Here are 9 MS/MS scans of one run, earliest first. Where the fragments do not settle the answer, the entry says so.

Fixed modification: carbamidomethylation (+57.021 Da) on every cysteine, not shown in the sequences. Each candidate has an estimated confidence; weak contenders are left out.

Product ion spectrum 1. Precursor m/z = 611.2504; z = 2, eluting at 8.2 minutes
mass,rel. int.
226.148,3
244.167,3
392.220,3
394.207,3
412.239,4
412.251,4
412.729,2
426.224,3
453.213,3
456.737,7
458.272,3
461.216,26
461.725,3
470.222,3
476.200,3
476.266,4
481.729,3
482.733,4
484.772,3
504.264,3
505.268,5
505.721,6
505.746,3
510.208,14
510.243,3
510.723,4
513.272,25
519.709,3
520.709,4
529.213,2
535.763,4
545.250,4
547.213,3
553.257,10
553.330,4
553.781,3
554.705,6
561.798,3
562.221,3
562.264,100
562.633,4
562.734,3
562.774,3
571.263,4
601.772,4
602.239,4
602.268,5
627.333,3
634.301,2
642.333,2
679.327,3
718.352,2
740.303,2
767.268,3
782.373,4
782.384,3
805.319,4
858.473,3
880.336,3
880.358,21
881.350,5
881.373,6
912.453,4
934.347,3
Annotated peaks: 244.167 is y2 +PK, 934.347 is y7, 554.705 is y9^2 +SS, 740.303 is b6, 505.721 is y9-H3PO4^2, 642.333 is b6-H3PO4, 880.358 is b8-H3PO4, 562.264 is precursor-H3PO4^2, 602.239 is precursor-H2O^2
Suggested sequence: ISSERS[Phospho]GT[Phospho]PK, 0.45 / IS[Phospho]SERSGT[Phospho]PK, 0.20 / ISS[Phospho]ERSGT[Phospho]PK, 0.20 / none of these, 0.15
Protein's organism: Homo sapiens

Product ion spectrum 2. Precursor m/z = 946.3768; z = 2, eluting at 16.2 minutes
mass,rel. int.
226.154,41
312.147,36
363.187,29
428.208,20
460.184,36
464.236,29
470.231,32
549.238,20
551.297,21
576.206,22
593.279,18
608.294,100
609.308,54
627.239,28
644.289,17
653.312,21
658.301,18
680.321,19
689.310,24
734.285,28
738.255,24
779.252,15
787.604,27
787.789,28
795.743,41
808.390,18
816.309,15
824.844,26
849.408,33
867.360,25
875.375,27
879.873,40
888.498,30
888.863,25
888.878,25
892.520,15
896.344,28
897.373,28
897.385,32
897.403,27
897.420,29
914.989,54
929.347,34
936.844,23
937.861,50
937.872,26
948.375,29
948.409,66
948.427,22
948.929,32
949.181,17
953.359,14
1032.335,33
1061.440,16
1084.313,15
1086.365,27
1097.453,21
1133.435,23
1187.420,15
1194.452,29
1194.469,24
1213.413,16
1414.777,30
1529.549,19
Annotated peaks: 363.187 is y3 +SEK, 464.236 is y4 +T, 608.294 is y6 +GS, 1213.413 is b11, 1529.549 is b15, 470.231 is b5-H3PO4, 779.252 is b7-NH3, 897.385 is precursor-H3PO4^2, 937.861 is precursor-NH3^2
Suggested sequence: ADTS[Phospho]LNNCEGAAGSTSEK, 0.75 / ADT[Phospho]SLNNCEGAAGSTSEK, 0.10 / none of these, 0.15
Protein's organism: Homo sapiens

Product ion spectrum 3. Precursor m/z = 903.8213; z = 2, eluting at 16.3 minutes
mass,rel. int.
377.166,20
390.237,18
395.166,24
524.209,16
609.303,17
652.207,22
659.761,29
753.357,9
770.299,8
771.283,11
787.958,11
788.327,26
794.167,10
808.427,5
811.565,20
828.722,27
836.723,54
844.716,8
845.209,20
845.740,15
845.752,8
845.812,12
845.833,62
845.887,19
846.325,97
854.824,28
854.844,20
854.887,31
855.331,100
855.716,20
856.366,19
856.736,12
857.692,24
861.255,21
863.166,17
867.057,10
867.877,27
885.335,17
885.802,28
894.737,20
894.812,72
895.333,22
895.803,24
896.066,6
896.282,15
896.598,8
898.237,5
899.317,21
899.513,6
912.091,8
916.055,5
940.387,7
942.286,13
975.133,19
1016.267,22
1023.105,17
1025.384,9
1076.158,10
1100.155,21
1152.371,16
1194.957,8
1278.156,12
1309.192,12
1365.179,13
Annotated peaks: 1152.371 is y9, 395.166 is b3 +EHQ, 524.209 is b4 +E, 899.317 is b7 +MDE, 854.824 is precursor-H3PO4^2, 894.812 is precursor-H2O^2
Suggested sequence: EHQEMDEGS[Phospho]QS[Phospho]LEK, 0.90
Protein's organism: Homo sapiens

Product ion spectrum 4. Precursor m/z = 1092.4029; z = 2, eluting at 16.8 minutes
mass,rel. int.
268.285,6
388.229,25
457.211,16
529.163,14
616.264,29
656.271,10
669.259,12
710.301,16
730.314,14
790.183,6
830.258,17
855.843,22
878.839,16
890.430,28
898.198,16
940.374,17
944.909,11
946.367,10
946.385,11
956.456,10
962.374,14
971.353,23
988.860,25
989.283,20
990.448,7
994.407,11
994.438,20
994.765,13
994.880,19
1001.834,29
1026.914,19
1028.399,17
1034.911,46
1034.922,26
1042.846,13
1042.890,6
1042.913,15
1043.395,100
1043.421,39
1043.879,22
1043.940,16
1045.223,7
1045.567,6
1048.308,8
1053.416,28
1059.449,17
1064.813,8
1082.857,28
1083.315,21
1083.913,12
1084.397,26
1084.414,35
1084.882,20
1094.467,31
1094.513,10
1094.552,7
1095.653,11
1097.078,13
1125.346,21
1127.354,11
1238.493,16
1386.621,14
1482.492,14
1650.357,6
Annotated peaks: 529.163 is y4, 830.258 is y7 +EGD, 1125.346 is y9 +KS[Phospho], 1482.492 is y12 +EDI, 946.367 is b9, 1059.449 is b10 +I, 878.839 is b16^2, 669.259 is b12-NH3^2, 1043.421 is precursor-H3PO4^2
Suggested sequence: NEVNGTSEDIKS[Phospho]EGDTQS[Phospho]N, 0.75 / NEVNGTSEDIKS[Phospho]EGDT[Phospho]QSN, 0.10 / NEVNGTSEDIKSEGDT[Phospho]QS[Phospho]N, 0.05
Protein's organism: Homo sapiens

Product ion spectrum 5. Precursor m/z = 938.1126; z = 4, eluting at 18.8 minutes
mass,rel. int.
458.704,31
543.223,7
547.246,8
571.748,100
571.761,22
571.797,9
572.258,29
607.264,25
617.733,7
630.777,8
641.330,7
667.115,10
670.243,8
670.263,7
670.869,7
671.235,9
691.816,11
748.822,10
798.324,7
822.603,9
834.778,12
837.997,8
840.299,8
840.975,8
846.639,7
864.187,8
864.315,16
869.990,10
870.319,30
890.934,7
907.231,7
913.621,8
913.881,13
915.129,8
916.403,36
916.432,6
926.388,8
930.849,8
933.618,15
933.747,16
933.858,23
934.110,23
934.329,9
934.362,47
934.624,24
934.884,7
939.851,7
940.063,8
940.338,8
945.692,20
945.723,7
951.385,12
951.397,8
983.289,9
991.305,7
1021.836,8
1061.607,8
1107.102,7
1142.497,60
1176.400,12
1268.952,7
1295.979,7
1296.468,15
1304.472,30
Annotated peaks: 916.403 is y7, 458.704 is y7^2, 1142.497 is y9 +PE, 571.748 is y9^2, 607.264 is y10^2 +A, 748.822 is y13^2 +DPA, 951.385 is y26^3, 834.778 is b15^2, 1268.952 is b23^2, 1304.472 is b24^2 +A, 869.990 is b24^3, 543.223 is b10-H3PO4^2, 670.243 is b12-H3PO4^2, 1176.400 is b21-NH3^2, 1295.979 is b24-NH3^2, 913.621 is precursor-H3PO4^4, 933.618 is precursor-H2O^4, 933.858 is precursor-NH3^4, 870.319 is b24^3 M+1, 934.110 is precursor-NH3^4 M+1, 934.362 is precursor-NH3^4 M+2
Suggested sequence: QRSDDES[Phospho]PSTS[Phospho]SGSSDADQRDPAAPEPEEQEER, 0.15 / QRSDDES[Phospho]PSTSS[Phospho]GSSDADQRDPAAPEPEEQEER, 0.15 / QRS[Phospho]DDES[Phospho]PSTSSGSSDADQRDPAAPEPEEQEER, 0.10 / QRSDDES[Phospho]PS[Phospho]TSSGSSDADQRDPAAPEPEEQEER, 0.05 / none of these, 0.55

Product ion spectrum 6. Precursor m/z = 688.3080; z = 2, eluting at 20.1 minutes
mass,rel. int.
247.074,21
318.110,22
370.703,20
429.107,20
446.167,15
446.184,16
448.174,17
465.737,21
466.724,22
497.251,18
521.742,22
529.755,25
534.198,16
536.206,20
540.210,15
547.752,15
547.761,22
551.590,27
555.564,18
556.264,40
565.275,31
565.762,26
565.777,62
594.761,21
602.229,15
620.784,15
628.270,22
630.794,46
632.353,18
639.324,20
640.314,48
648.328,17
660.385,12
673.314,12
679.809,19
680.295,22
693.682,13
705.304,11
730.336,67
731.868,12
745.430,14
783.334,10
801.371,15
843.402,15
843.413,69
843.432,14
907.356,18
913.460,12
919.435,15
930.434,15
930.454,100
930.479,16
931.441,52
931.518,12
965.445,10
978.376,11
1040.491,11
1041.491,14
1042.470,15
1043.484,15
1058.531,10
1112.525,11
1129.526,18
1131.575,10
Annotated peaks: 730.336 is y5, 843.413 is y6 +I, 930.454 is y7 +S, 529.755 is y8^2 +Q, 1129.526 is y9 +A, 565.275 is y9^2, 630.794 is y10^2 +M, 247.074 is b2 +DM, 318.110 is b3 +A, 446.167 is b4 +Q, 965.445 is b8, 632.353 is y5-H3PO4, 745.430 is y6-H3PO4, 1040.491 is y8-H2O, 1041.491 is y8-NH3, 1112.525 is y9-NH3, 556.264 is y9-H2O^2, 628.270 is b6-H2O, 639.324 is precursor-H3PO4^2
Suggested sequence: DMAQSIYRPS[Phospho]K, 0.85 / DMAQSIY[Phospho]RPSK, 0.15
Protein's organism: Homo sapiens

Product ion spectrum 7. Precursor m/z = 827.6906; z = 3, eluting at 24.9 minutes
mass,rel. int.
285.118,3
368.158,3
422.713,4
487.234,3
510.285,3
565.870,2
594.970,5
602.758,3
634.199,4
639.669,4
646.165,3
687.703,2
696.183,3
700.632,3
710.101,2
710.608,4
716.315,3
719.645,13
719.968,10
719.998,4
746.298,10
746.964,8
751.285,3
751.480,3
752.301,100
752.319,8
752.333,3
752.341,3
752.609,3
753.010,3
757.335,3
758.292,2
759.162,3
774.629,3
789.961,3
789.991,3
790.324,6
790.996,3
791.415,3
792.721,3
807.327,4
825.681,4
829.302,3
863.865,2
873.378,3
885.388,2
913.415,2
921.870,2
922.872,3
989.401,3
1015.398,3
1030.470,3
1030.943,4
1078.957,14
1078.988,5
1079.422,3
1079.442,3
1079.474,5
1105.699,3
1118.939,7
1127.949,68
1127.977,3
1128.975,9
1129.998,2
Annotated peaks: 716.315 is y6, 422.713 is y7^2 +K, 487.234 is y8^2 +E, 921.870 is y15^2, 1079.422 is y18^2 +EGE, 1127.949 is y19^2 +P, 752.301 is y19^3, 789.991 is y20^3 +L, 1078.957 is y19-H3PO4^2, 1118.939 is y19-H2O^2, 368.158 is internal EHT, 790.324 is y20^3 M+1
Suggested sequence: LLPEGEETLES[Phospho]DDEKDEHTSK, 0.75 / LLPEGEET[Phospho]LESDDEKDEHTSK, 0.15
Protein's organism: Homo sapiens

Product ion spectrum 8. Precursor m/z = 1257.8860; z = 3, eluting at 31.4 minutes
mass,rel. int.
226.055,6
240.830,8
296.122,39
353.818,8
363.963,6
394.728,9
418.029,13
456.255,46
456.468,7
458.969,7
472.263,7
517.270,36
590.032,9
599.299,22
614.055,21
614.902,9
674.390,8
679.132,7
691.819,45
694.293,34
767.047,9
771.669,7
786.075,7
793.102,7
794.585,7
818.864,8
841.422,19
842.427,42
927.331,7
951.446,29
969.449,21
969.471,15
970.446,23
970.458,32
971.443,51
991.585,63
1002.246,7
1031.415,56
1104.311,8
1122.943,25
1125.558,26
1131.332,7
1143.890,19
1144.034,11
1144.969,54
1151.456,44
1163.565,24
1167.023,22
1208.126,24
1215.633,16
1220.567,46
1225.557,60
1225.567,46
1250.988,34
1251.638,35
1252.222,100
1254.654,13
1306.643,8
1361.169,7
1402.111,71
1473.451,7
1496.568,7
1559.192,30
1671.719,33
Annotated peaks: 456.255 is y4, 694.293 is y6 +GT[Phospho], 1031.415 is y19^2, 1402.111 is y28^2, 599.299 is b6, 969.449 is b10, 1163.565 is b12 +PP, 1220.567 is b13 +G, 951.446 is b10-H2O, 1252.222 is precursor-NH3^3, 970.446 is b10 M+1
Suggested sequence: TLSEPAGPSEPPGPPAPAGPASDTEEEEPGPEGT[Phospho]PPSR, 0.55 / none of these, 0.45

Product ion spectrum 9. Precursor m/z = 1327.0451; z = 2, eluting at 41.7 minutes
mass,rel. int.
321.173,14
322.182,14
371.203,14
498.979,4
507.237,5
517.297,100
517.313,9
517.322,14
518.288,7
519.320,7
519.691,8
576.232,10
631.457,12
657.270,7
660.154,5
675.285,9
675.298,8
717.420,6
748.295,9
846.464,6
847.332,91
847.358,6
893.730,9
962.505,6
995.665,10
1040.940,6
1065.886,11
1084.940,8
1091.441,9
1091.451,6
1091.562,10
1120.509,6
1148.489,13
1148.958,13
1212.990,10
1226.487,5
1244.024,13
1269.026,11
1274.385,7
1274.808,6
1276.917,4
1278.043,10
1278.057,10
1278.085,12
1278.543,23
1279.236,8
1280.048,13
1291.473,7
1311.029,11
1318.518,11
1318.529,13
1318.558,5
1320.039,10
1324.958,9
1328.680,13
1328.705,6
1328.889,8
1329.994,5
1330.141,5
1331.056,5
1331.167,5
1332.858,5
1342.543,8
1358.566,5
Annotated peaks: 321.173 is y3 +SSK, 517.297 is y5 +PV, 717.420 is y7 +SL, 846.464 is y8 +E, 1212.990 is y22^2, 675.285 is b6, 847.332 is b8 +GD, 1091.451 is b10 +PF, 1148.489 is b11 +G, 1226.487 is y11-NH3, 657.270 is b6-H2O, 1278.057 is precursor-H3PO4^2, 1318.529 is precursor-NH3^2
Suggested sequence: VEEESTGDPFGFDS[Phospho]DDESLPVSSK, 0.90
Protein's organism: Homo sapiens

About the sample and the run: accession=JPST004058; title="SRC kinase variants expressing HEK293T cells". Organism of origin: Homo sapiens. HEK293T cells expressing GFP-fused SRC kinase domain variants were compared with GFP-only control cells. Phosphopeptides were enriched and analysed by phosphoproteomics to study the effects of the variants. Conditions of this sample: strain: HEK293T; material: cell lysate; extract: TiO2 phosphopeptide enrichment. Proteins were subjected to digestion with trypsin.